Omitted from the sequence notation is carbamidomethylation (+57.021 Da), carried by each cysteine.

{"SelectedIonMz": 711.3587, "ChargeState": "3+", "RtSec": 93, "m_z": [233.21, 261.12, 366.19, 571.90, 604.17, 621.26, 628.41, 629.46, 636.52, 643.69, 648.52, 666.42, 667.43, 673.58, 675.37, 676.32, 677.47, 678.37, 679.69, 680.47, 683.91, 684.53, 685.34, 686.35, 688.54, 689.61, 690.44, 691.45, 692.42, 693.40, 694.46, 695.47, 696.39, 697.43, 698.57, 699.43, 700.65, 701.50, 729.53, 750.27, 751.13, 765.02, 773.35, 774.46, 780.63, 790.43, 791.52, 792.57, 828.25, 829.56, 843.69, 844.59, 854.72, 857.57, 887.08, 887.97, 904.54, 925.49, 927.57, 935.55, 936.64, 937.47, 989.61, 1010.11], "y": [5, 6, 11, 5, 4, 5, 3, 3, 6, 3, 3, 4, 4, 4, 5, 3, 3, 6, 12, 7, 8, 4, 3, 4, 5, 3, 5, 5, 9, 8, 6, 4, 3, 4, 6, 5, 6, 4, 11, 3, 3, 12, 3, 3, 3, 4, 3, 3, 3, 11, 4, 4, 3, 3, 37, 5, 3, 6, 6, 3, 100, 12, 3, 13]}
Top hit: IFVDEAVSELHTIQDM(ox)LR
ID confidence: almost certain, 99%
Monoisotopic mass: 2131.0620 Da
Bond coverage: 10 of 17
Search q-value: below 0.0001
Fragment matches: y5 678.37, y9(2+) 571.90, y10(2+) 636.52, y11(2+) 679.69, y12(2+) 729.53, y13(2+) 765.02, y14(2+) 829.56, y15(2+) 887.08, y16(2+) 936.64, y17(2+) 1010.11, b2 261.12, b5 604.17, b6 675.37, a2 233.21

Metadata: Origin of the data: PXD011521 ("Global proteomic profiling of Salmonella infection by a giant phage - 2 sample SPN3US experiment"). The study profiles the proteome of Salmonella enterica serovar Typhimurium cells infected with the giant phage SPN3US. It compares them with an uninfected culture at 20 minutes post infection. Each sample's gel lane was cut into six slices that were analysed separately. Cleaved with trypsin. Tandem mass spectra were obtained on LTQ Orbitrap Velos. Fragments were measured at unit resolution, so match them within 0.5 m/z.